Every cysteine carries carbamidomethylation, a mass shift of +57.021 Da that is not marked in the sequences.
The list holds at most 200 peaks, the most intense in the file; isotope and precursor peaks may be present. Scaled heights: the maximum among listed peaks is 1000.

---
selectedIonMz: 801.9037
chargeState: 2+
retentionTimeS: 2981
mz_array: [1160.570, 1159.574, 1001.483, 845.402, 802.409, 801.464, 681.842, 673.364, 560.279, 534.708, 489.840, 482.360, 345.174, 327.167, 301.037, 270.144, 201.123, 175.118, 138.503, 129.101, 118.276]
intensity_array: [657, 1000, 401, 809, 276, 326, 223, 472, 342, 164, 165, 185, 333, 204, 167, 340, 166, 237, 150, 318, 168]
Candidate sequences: {"SSLGVGTGVGDISGSPGR": "90%"}
PTMs: none
Formula: C65H111N21O26
Theoretical neutral mass: 1601.8009 Da
Mass error: -5.0 ppm
Share of listed intensity explained: 70%
Protein: Uncharacterized protein (NITMOv2_1768, A0A0K2GB67)
Peptide ends: one end was not made by the enzyme
Residues whose order the peaks leave open: S1-G4, G6-T7, G8-V9, G10-D11, S13-G17
Annotated peaks: 1159.574 (y(13)), 845.402 (y(9)), 1160.570 (y(13) M+1), 673.364 (y(7)), 1001.483 (y(11)), 560.279 (y(6)), 270.144 (b(3)-H2O), 345.174 (b(4)), 175.118 (y(1)), 327.167 (b(4)-H2O), 201.123 (SL internal)

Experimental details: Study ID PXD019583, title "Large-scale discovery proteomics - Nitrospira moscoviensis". Organism(s): Nitrospira moscoviensis. Recorded for this sample: run type: fraction series; strain: M-1; genome: NZ_CP011801.1; material: cells; medium: NOB mineral salts medium with nitrite; setting: membrane bioreactor, steady state; extract: soluble protein fraction, high pH reversed-phase fractionated; fraction: high pH fraction 4. Proteolysis was carried out with trypsin. MS/MS acquired on Q Exactive.